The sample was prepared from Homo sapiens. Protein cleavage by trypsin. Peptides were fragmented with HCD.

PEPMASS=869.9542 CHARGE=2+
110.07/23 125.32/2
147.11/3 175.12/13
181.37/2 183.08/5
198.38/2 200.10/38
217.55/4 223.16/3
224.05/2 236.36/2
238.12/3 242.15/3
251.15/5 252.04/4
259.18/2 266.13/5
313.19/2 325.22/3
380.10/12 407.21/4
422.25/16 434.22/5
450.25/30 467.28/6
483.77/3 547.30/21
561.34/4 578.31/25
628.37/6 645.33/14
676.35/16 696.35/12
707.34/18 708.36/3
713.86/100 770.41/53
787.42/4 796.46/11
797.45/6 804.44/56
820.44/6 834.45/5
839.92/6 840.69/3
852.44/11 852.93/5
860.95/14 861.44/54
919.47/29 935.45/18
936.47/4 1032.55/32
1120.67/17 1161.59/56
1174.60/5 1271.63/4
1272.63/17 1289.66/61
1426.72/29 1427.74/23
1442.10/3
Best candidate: AQIHQQ[Deamidated]IDKELQMR
Confidence: 99%
Could also be: none close
Modifications: deamidation on Q6 | Chemical formula: C73H123N23O24S | Calculated monoisotopic mass: 1737.8832 Da | Precursor error: +6.1 ppm | Share of listed intensity explained: 82% | Source protein: Rhophilin-1 (RHPN1, Q8TCX5) | Species: Homo sapiens | Stretches of unproven order: A1-Q2, Q12-M13
Peak assignments: 713.86 y11 2+; 1289.66 y10; 1161.59 y9; 804.44 y6; 861.44 prec-NH3 2+; 770.41 y12 2+; 200.10 b2; 1032.55 y8; 450.25 b4; 1426.72 y11; 919.47 y7; 578.31 b5; 110.07 Imm-H; 547.30 y4; 707.34 b6; 935.45 b8; 1272.63 y10-NH3; 676.35 y5; 422.25 a4; 645.33 y10 2+; 860.95 prec-H2O 2+; 175.12 y1; 820.44 b7; 434.22 y3; 1174.60 b10-H2O; 183.08 b2-NH3; 266.13 internal HQ; 251.15 internal IH; 1271.63 y10-H2O; 787.42 y6-NH3; 223.16 internal IH-CO; 242.15 internal QI; 313.19 b3